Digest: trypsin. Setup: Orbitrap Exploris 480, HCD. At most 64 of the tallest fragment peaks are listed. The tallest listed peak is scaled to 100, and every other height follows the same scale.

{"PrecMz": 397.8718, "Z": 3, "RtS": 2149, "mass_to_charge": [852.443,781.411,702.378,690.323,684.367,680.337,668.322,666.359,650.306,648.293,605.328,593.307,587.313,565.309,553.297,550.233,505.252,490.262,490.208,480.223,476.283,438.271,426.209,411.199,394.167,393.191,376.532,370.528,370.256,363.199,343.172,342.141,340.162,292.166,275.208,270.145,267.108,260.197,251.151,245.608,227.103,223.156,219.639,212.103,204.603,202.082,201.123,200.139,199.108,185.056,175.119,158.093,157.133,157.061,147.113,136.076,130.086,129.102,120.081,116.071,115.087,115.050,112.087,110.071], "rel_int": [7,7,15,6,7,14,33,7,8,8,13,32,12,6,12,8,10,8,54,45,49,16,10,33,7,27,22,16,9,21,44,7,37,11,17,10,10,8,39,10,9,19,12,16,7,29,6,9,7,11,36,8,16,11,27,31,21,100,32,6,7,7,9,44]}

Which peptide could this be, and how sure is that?
PNQALDDYKK
ID confidence: very strong, 99%

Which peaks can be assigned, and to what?
129.102 is y1-18 | 340.162 is b3 | 411.199 is b4 | 668.322 is y5 | 136.076 is imm. Y | 393.191 is b4-18 | 147.113 is y1 | 130.086 is y1-17 | 275.208 is y2 | 212.103 is b2 | 438.271 is y3 | 219.639 is y3^2 | 553.297 is y4 | 852.443 is y7 | 781.411 is y6